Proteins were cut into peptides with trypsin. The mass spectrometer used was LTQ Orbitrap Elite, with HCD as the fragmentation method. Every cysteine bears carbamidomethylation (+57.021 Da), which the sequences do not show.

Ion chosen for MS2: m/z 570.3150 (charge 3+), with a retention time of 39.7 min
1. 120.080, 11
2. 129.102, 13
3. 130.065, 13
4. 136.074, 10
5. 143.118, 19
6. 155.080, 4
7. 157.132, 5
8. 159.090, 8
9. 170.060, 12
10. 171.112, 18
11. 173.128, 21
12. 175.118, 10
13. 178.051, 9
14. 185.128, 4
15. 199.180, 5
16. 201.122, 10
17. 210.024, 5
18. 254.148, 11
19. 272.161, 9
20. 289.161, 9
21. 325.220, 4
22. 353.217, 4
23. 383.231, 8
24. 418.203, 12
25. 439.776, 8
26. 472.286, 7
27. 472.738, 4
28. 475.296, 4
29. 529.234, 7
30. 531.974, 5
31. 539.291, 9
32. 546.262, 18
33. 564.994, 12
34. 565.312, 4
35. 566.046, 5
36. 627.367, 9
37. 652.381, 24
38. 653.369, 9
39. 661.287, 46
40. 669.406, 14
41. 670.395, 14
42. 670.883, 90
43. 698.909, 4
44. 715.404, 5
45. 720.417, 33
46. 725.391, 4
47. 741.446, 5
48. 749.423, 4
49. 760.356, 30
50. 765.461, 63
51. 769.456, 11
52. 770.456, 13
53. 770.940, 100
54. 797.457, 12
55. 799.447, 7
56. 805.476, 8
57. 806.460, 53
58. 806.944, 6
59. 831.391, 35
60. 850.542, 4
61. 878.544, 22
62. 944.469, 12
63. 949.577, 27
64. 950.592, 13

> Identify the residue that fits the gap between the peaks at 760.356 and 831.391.
The match is alanine (A): gap 71.035, residue mass 71.037.

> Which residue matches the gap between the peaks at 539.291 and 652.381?
The gap comes to 113.090. The residue that fits is leucine or isoleucine (L/I), residue mass 113.084.

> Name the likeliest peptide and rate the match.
{"AVRPDLLLAVDQEGGR": "99%"}

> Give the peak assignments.
143.118 a(2)
171.112 b(2)
175.118 y(1)
289.161 y(3)
383.231 b(7)^2+
418.203 y(4)
439.776 b(8)^2+
472.738 y(9)^2+
475.296 b(9)^2+
529.234 y(5)-NH3
539.291 b(5)
546.262 y(5)
652.381 b(6)
661.287 y(6)
760.356 y(7)
765.461 b(7)
831.391 y(8)
850.542 a(8)
878.544 b(8)
944.469 y(9)
949.577 b(9)

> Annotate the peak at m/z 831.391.
m/z 831.391 = y(8); the last 8 residues (AVDQEGGR), charge 1+.